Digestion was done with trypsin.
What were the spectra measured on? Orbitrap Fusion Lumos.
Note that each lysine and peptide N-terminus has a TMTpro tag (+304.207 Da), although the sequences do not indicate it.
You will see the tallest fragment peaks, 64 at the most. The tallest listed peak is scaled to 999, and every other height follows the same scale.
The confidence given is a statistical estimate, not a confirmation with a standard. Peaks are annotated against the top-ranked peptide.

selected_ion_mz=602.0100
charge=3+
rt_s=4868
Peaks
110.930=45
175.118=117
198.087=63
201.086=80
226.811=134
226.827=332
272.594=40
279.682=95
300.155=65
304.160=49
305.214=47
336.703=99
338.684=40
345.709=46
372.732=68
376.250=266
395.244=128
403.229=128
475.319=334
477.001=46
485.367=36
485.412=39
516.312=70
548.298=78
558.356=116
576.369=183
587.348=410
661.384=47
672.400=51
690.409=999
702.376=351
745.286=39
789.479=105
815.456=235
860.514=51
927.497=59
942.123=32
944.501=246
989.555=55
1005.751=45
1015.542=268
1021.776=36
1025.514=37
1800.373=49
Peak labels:
y1 +R	175.118
y2 +E	304.160
y3 +V	403.229
y4 +L	516.312
y5 +A	587.348
y6 +N[Deamidated]	702.376
y7 +L	815.456
y8 +E	944.501
y9 +A	1015.542
b1 +A	376.250
b2 +V	475.319
b3 +T	576.369
b4 +N	690.409
b5 +V	789.479
b6 +A	860.514
b7 +E	989.555
b3-18	558.356
b4-18	672.400
internal AE	201.086
internal VAE	300.155
cleaved tag	305.214
Matches:
#1 AVTNVAELN[Deamidated]ALVER | confident, 99%
PTMs: deamidation on N9
Neutral mass: 1803.008 Da
Residues whose order the peaks leave open: none